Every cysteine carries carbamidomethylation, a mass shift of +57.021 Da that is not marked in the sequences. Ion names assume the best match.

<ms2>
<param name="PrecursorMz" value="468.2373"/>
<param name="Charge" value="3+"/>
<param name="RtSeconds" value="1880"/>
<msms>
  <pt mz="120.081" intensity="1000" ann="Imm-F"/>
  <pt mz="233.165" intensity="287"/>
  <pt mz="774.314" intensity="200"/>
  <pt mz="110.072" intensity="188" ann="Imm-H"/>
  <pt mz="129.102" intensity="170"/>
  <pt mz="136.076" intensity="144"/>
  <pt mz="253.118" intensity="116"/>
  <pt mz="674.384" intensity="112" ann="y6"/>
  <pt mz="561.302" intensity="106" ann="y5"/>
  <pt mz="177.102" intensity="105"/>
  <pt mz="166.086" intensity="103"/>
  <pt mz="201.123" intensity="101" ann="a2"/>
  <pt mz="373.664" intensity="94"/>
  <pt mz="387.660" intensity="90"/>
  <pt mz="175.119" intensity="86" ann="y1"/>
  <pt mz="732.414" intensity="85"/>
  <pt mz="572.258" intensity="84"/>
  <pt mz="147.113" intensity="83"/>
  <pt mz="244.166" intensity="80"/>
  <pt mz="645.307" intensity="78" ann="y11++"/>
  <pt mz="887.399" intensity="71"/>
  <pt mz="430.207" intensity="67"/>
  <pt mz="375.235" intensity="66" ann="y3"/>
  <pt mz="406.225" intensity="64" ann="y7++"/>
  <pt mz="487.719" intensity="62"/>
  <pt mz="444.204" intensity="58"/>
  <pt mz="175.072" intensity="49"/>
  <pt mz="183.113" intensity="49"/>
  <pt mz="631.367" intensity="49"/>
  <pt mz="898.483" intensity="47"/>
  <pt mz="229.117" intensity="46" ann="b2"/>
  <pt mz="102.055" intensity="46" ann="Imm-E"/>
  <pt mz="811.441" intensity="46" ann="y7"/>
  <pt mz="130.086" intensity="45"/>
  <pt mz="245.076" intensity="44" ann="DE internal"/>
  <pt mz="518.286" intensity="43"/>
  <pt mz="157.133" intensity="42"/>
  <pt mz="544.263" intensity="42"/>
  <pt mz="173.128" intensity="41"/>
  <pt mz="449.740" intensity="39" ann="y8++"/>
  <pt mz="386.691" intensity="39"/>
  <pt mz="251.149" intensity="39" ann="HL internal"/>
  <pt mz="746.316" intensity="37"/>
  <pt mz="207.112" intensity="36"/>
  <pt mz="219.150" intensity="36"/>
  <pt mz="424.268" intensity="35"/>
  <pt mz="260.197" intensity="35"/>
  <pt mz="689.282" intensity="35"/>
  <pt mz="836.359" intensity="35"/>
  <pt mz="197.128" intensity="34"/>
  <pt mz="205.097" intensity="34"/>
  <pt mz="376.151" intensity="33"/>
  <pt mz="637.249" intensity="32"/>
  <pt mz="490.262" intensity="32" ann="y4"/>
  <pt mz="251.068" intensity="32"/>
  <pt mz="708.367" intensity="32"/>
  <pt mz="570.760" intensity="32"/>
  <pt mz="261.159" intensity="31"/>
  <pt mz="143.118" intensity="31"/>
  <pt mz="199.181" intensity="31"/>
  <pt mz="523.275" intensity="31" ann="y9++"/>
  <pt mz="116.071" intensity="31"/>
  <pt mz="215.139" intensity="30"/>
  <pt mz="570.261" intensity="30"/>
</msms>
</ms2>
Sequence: LDEFSHLADSIR
Confidence: 0.99
Other contenders: n/a
Mods: none; Monoisotopic mass: 1401.6888 Da; Error: +0.9 ppm; Explained intensity: 41%; Bond coverage: 10 of 11; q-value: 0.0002

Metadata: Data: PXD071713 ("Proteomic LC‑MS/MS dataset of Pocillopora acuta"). The sample is from Pocillopora acuta. enzyme=trypsin. Fragmentation: HCD; instrument: Q Exactive HF.